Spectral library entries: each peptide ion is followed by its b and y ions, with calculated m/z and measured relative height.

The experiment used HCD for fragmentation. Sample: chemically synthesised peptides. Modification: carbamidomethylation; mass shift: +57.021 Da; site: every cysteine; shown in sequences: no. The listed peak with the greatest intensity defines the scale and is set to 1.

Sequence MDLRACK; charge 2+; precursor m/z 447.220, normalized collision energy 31
- [147.113,0.63] <y_1>
- [247.075,0.13] <b_2>
- [307.143,0.04] <y_2>
- [324.187,1.00] <y_5^2>
- [378.181,0.04] <y_3>
- [381.700,0.14] <y_6^2>
- [516.260,0.09] <b_4>
- [534.282,0.13] <y_4>
- [587.297,0.05] <b_5>
- [647.366,0.36] <y_5>
- [747.328,0.12] <b_6>
- [762.393,0.67] <y_6>

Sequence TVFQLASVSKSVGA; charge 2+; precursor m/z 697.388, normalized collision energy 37
- [147.076,0.21] <y_2>
- [201.123,1.00] <b_2>
- [246.145,0.04] <y_3>
- [333.177,0.03] <y_4>
- [348.192,0.18] <b_3>
- [461.272,0.31] <y_5>
- [476.250,0.15] <b_4>
- [548.304,0.39] <y_6>
- [589.334,0.10] <b_5>
- [597.330,0.03] <y_12^2>
- [647.372,0.08] <y_7>
- [660.372,0.04] <b_6>
- [734.404,0.20] <y_8>
- [747.404,0.03] <b_7>
- [805.441,0.21] <y_9>
- [918.525,0.14] <y_10>
- [1148.631,0.05] <b_11>

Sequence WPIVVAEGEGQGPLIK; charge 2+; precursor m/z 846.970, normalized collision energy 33
- [147.113,0.18] <y_1>
- [260.197,0.14] <y_2>
- [284.139,0.44] <b_2>
- [373.281,0.02] <y_3>
- [397.223,0.83] <b_3>
- [470.334,0.26] <y_4>
- [496.292,0.40] <b_4>
- [527.355,0.44] <y_5>
- [595.360,0.17] <b_5>
- [648.862,0.01] <y_13^2>
- [655.414,0.07] <y_6>
- [666.397,0.07] <b_6>
- [712.435,0.34] <y_7>
- [753.930,0.07] <y_15^2>
- [795.440,0.09] <b_7>
- [841.478,0.08] <y_8>
- [852.461,0.18] <b_8>
- [898.499,0.51] <y_9>
- [981.504,0.04] <b_9>
- [1027.542,0.40] <y_10>
- [1038.526,0.03] <b_10>
- [1098.579,1.00] <y_11>
- [1166.584,0.03] <b_11>
- [1197.647,0.85] <y_12>
- [1223.605,0.08] <b_12>
- [1296.716,0.52] <y_13>
- [1409.800,0.26] <y_14>
- [1433.742,0.02] <b_14>
- [1506.853,0.14] <y_15>

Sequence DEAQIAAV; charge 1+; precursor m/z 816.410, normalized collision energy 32
- [118.086,0.01] <y_1>
- [189.123,0.07] <y_2>
- [245.077,1.00] <b_2>
- [260.160,0.03] <y_3>
- [316.114,0.78] <b_3>
- [373.245,0.02] <y_4>
- [444.173,0.72] <b_4>
- [557.257,0.22] <b_5>
- [628.294,0.09] <b_6>
- [699.331,0.04] <b_7>

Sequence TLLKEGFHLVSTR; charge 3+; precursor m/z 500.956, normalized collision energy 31
- [175.119,0.22] <y_1>
- [215.139,0.53] <b_2>
- [328.223,0.03] <b_3>
- [356.709,0.17] <y_6^2>
- [363.199,0.24] <y_3>
- [430.243,0.03] <y_7^2>
- [458.754,0.12] <y_8^2>
- [462.267,0.55] <y_4>
- [463.758,0.25] <b_8^2>
- [520.300,0.07] <b_9^2>
- [523.275,0.27] <y_9^2>
- [575.351,0.38] <y_5>
- [587.322,0.61] <y_10^2>
- [643.864,1.00] <y_11^2>
- [700.406,0.05] <y_12^2>
- [712.410,0.17] <y_6>
- [789.451,0.08] <b_7>
- [916.500,0.08] <y_8>
- [926.509,0.03] <b_8>
- [1045.542,0.09] <y_9>

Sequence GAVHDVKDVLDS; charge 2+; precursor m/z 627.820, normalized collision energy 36
- [106.050,0.17] <y_1>
- [129.066,0.09] <b_2>
- [221.077,0.52] <y_2>
- [228.134,0.12] <b_3>
- [354.195,0.06] <b_7^2>
- [365.193,0.45] <b_4>
- [411.709,0.89] <b_8^2>
- [461.243,0.38] <b_9^2>
- [480.220,1.00] <b_5>
- [514.256,0.32] <y_9^2>
- [517.785,0.07] <b_10^2>
- [563.791,0.04] <y_10^2>
- [575.299,0.13] <b_11^2>
- [579.289,0.96] <b_6>
- [599.309,0.03] <y_11^2>
- [676.351,0.25] <y_6>
- [707.383,0.24] <b_7>
- [775.420,0.10] <y_7>
- [822.410,0.91] <b_8>
- [890.447,0.15] <y_8>
- [921.479,0.55] <b_9>
- [1027.505,0.18] <y_9>
- [1034.563,0.10] <b_10>

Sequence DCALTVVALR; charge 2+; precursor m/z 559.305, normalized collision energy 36
- [175.119,0.42] <y_1>
- [276.065,0.43] <b_2>
- [288.203,0.08] <y_2>
- [347.102,0.35] <b_3>
- [359.240,0.14] <y_3>
- [458.309,0.22] <y_4>
- [557.377,0.33] <y_5>
- [658.425,1.00] <y_6>
- [771.509,0.64] <y_7>
- [842.546,0.78] <y_8>

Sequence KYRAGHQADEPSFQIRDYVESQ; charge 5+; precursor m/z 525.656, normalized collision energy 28
- [147.076,0.50] <y_1>
- [234.108,0.33] <y_2>
- [343.174,0.04] <b_9^3>
- [357.196,0.02] <b_6^2>
- [363.151,0.02] <y_3>
- [386.188,0.07] <b_10^3>
- [418.539,0.07] <b_11^3>
- [421.225,0.09] <b_7^2>
- [447.550,0.04] <b_12^3>
- [456.744,0.11] <b_8^2>
- [514.257,0.34] <b_9^2>
- [578.778,0.50] <b_10^2>
- [627.305,0.03] <b_11^2>
- [628.987,0.04] <b_16^3>
- [667.329,0.51] <b_17^3>
- [670.821,0.24] <b_12^2>
- [721.684,1.00] <b_18^3>
- [734.857,0.03] <y_12^2>
- [744.355,0.09] <b_13^2>
- [754.707,0.41] <b_19^3>
- [797.721,0.20] <b_20^3>
- [808.384,0.05] <b_14^2>
- [1082.022,0.08] <b_18^2>
- [1156.549,0.03] <b_10>

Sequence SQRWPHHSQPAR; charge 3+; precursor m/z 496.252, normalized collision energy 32
- [175.119,0.23] <y_1>
- [216.098,0.09] <b_2>
- [328.169,0.04] <b_5^2>
- [343.209,0.20] <y_3>
- [348.183,0.71] <y_6^2>
- [372.199,0.11] <b_3>
- [396.699,0.15] <b_6^2>
- [416.712,0.08] <y_7^2>
- [465.228,0.24] <b_7^2>
- [465.239,0.24] <y_8^2>
- [471.267,0.15] <y_4>
- [508.744,0.11] <b_8^2>
- [558.299,1.00] <y_5>
- [572.773,0.18] <b_9^2>
- [636.329,0.11] <y_10^2>
- [656.818,0.03] <b_11^2>
- [695.358,0.41] <y_6>
- [792.390,0.84] <b_6>
- [832.417,0.08] <y_7>

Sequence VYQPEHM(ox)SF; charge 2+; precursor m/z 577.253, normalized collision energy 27
- [166.086,0.03] <y_1>
- [253.118,0.02] <y_2>
- [263.139,0.28] <b_2>
- [382.158,0.03] <y_6^2>
- [391.198,0.18] <b_3>
- [400.154,0.02] <y_3>
- [446.187,0.03] <y_7^2>
- [451.197,0.01] <b_7^2>
- [494.713,0.01] <b_8^2>
- [527.719,0.05] <y_8^2>
- [537.213,0.10] <y_4>
- [666.255,0.02] <y_5>
- [763.308,1.00] <y_6>
- [891.367,0.13] <y_7>
- [901.387,0.01] <b_7>
- [988.419,0.01] <b_8>
- [1054.430,0.07] <y_8>

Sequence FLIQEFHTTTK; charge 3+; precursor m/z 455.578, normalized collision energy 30
- [147.113,0.72] <y_1>
- [248.160,0.15] <y_2>
- [261.160,0.50] <b_2>
- [367.695,0.11] <y_6^2>
- [450.256,0.29] <y_4>
- [496.246,0.62] <y_8^2>
- [552.788,0.99] <y_9^2>
- [587.315,0.38] <y_5>
- [609.330,0.27] <y_10^2>
- [734.383,0.45] <y_6>
- [863.426,1.00] <y_7>
- [991.484,0.47] <y_8>